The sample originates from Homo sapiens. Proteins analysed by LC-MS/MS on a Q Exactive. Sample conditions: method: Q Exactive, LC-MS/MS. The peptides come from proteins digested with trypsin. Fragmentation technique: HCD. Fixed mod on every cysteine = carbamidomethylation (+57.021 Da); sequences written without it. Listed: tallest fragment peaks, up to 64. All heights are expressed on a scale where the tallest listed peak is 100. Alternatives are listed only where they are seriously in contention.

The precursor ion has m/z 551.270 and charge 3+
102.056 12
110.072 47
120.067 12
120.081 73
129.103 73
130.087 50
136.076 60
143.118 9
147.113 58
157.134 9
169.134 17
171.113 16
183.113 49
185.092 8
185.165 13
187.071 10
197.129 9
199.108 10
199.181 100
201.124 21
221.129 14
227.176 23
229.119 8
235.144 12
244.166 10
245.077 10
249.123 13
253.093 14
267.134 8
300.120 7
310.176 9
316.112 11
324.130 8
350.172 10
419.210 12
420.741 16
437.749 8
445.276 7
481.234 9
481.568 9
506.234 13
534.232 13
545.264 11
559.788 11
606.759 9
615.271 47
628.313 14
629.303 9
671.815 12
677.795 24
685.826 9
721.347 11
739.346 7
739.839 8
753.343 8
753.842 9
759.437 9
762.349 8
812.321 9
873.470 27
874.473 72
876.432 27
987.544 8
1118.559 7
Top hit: (-17.03)-QVADHYDNFRIYK
Reliability: almost certain
Mods: cyclisation to pyroglutamate on the N-terminus
Theoretical neutral mass: 1650.7791 Da
Explained intensity: 55%
Cleavages seen: 8 of 12
From protein: Methionine--tRNA ligase, mitochondrial (MARS2, Q96GW9)
Location: 459-471
Protein's organism: Homo sapiens
Precursor neutral mass: 1650.788 Da
Annotation:
120.081,immonium F
129.103,y1-H2O
136.076,immonium Y
147.113,y1
130.087,y1-NH3
183.113,a2
615.271,b10^2
110.072,immonium H
420.741,y6^2
171.113,internal-VA
628.313,y9^2
253.093,internal-DH
534.232,b5
506.234,a5
671.815,b11^2
559.788,y8^2
545.264,p-H2O^3
721.347,y11^2
187.071,internal-AD
143.118,internal-VA-CO
812.321,b7
481.568,y11^3+i
310.176,y2
481.234,y11^3
753.842,b12^2+i
606.759,b10-NH3^2
685.826,y10^2
324.130,internal-ADH
753.343,b12^2
1118.559,y8